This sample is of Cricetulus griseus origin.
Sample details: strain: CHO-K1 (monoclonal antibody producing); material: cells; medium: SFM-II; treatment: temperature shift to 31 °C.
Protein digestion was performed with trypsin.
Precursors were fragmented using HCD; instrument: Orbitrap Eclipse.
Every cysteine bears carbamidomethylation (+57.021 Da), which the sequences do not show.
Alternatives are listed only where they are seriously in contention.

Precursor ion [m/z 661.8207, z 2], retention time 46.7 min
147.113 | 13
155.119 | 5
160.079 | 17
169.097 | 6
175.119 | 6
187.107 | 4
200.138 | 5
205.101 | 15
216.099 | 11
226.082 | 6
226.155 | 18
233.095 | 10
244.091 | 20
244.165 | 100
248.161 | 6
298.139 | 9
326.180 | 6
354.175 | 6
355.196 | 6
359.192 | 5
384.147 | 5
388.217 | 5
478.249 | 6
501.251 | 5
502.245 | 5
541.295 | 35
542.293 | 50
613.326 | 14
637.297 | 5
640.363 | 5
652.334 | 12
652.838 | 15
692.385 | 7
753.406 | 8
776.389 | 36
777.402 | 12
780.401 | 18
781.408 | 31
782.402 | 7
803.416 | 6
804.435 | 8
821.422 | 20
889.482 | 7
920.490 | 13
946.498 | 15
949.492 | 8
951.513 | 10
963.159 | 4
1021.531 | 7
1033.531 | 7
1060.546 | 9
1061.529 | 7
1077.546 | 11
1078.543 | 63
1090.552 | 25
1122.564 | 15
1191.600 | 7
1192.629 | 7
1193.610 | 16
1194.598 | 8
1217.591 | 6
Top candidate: MTGSGIYAPNSPK
Reliability: 0.99
Modifications: none | Elemental formula: C57H91N15O19S | Share of listed intensity explained: 38% | Bond coverage: 10 of 12 | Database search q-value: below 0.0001 | Source protein: Pantetheinase (Vnn1, G3I740) | Location: 275-287 | Precursor neutral mass: 1321.627 Da | Stretches of unproven order: P9-S11
Identified fragments:
147.113 | 13 = y1
155.119 | 5 = unassigned
160.079 | 17 = unassigned
169.097 | 6 = unassigned
175.119 | 6 = unassigned
187.107 | 4 = unassigned
200.138 | 5 = unassigned
205.101 | 15 = a2
216.099 | 11 = unassigned
226.082 | 6 = unassigned
226.155 | 18 = y2-H2O
233.095 | 10 = b2
244.091 | 20 = unassigned
244.165 | 100 = y2
248.161 | 6 = unassigned
298.139 | 9 = unassigned
326.180 | 6 = unassigned
354.175 | 6 = unassigned
355.196 | 6 = unassigned
359.192 | 5 = unassigned
384.147 | 5 = unassigned
388.217 | 5 = unassigned
478.249 | 6 = unassigned
501.251 | 5 = unassigned
502.245 | 5 = unassigned
541.295 | 35 = unassigned
542.293 | 50 = y5
613.326 | 14 = y6
637.297 | 5 = unassigned
640.363 | 5 = unassigned
652.334 | 12 = unassigned
652.838 | 15 = unassigned
692.385 | 7 = unassigned
753.406 | 8 = unassigned
776.389 | 36 = y7
777.402 | 12 = unassigned
780.401 | 18 = unassigned
781.408 | 31 = unassigned
782.402 | 7 = unassigned
803.416 | 6 = unassigned
804.435 | 8 = unassigned
821.422 | 20 = unassigned
889.482 | 7 = y8
920.490 | 13 = unassigned
946.498 | 15 = y9
949.492 | 8 = unassigned
951.513 | 10 = unassigned
963.159 | 4 = unassigned
1021.531 | 7 = unassigned
1033.531 | 7 = y10
1060.546 | 9 = unassigned
1061.529 | 7 = unassigned
1077.546 | 11 = unassigned
1078.543 | 63 = unassigned
1090.552 | 25 = y11
1122.564 | 15 = unassigned
1191.600 | 7 = y12
1192.629 | 7 = unassigned
1193.610 | 16 = unassigned
1194.598 | 8 = unassigned
1217.591 | 6 = unassigned